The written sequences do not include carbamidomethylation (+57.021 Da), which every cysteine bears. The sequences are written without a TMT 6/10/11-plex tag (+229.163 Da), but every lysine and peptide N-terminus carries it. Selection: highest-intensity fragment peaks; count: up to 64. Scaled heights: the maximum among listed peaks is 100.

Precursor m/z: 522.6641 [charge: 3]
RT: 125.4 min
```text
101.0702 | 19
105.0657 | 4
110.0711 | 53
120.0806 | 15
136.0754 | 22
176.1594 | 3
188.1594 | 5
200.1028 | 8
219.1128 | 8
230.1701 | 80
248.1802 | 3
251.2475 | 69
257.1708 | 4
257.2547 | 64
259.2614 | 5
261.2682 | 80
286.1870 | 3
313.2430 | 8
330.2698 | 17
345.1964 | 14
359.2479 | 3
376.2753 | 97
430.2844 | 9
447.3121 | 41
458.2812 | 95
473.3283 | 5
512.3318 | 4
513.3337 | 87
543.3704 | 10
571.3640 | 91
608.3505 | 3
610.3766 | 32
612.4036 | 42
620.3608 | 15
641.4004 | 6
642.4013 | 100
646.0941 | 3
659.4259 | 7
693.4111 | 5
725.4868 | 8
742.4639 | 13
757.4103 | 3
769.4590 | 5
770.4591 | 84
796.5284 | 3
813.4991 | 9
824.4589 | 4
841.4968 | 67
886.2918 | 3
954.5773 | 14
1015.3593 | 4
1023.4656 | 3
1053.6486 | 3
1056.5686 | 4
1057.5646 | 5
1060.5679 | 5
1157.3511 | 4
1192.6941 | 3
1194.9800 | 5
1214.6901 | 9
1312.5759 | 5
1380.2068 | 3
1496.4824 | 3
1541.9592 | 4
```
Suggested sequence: DLLAQAIVHK - secure, 99%
Precursor mass error: -0.1 ppm
Explained intensity: 65%
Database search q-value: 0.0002
Precursor neutral mass: 1564.970 Da
Residues whose order the peaks leave open: none
Annotated peaks: 101.0702 Imm-Q, 110.0711 Imm-H, 200.1028 int. AQ, 230.1701 tag ion, 257.1708 y2²⁺, 345.1964 b1, 359.2479 y1-NH3, 376.2753 y1, 430.2844 a2, 458.2812 b2, 513.3337 y2, 543.3704 a3, 571.3640 b3, 612.4036 y3, 642.4013 b4, 725.4868 y4, 742.4639 a5, 770.4591 b5, 796.5284 y5, 813.4991 a6, 841.4968 b6, 954.5773 b7, 1053.6486 b8

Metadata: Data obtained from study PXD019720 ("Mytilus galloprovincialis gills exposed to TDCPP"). The biological material was derived from Mytilus galloprovincialis. Sample conditions: run type: fraction series; material: gills; mixed conditions: control, solvent control (acetone) and TDCPP 10 µg/L at 7 and 28 days; extract: high pH reversed-phase peptide fraction; fraction: fraction 7. Digested with trypsin. These spectra were measured on LTQ Orbitrap Elite.